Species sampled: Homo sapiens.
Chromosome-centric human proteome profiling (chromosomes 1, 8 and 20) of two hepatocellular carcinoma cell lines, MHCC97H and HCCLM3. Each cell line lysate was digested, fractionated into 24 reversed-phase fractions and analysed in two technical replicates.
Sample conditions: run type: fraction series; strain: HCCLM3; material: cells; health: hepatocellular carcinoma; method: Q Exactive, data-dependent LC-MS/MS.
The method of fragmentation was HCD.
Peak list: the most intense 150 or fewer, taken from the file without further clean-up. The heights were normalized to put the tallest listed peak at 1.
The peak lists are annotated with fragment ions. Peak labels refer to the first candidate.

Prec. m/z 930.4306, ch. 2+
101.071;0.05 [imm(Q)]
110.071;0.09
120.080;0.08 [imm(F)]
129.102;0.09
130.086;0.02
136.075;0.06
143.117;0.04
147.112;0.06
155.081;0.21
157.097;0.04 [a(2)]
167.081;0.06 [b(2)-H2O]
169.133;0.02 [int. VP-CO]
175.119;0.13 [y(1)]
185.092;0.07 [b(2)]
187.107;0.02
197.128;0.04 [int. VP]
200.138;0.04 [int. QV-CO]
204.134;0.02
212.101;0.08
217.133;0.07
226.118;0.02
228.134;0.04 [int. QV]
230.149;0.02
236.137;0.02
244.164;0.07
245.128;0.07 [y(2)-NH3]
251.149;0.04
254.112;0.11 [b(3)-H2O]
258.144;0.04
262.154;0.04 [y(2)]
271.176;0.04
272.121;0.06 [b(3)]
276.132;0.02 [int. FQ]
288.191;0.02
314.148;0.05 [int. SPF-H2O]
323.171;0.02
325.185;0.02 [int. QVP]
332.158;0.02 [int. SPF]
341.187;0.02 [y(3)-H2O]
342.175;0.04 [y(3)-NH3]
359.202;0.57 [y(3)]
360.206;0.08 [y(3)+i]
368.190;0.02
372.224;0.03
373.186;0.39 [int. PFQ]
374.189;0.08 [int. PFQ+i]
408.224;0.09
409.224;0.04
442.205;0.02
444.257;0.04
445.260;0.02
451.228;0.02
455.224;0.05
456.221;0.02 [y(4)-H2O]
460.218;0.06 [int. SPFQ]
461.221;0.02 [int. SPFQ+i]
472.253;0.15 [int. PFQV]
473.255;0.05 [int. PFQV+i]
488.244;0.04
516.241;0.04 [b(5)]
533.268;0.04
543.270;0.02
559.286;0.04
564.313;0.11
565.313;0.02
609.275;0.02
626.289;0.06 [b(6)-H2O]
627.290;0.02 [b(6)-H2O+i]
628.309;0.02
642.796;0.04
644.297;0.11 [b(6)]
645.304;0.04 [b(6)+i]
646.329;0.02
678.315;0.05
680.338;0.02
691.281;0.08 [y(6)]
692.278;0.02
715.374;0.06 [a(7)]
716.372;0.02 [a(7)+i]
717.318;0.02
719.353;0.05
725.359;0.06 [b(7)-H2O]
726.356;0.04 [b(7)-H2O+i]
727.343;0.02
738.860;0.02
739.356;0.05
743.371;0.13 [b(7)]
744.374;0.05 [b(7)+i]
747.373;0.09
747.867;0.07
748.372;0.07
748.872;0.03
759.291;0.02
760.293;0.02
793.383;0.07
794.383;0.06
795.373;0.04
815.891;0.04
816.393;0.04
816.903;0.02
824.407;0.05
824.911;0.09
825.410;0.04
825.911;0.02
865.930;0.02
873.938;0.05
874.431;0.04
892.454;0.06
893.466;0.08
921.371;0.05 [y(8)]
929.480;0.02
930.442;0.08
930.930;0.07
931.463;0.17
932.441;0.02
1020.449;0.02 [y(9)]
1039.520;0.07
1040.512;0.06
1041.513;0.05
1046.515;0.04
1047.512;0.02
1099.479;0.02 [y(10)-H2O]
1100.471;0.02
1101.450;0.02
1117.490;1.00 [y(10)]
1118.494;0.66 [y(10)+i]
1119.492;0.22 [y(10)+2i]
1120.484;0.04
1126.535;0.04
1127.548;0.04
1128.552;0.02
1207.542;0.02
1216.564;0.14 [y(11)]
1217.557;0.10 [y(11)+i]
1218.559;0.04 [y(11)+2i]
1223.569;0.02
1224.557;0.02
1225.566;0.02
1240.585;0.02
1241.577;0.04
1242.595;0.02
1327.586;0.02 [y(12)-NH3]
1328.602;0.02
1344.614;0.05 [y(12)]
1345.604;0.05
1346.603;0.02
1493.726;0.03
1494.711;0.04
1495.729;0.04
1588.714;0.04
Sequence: PSSPFQVPVTEGC(cam)DPSR
Reliability: firm
Other possibilities: n/a
Chemical formula: C79H122N22O28S; Precursor error: -2.9 ppm; Protein: Filamin-A (FLNA, P21333); Protein positions: 1341-1357; Stretches of unproven order: P1-S2, P4-F5, T10-E11, G12-D14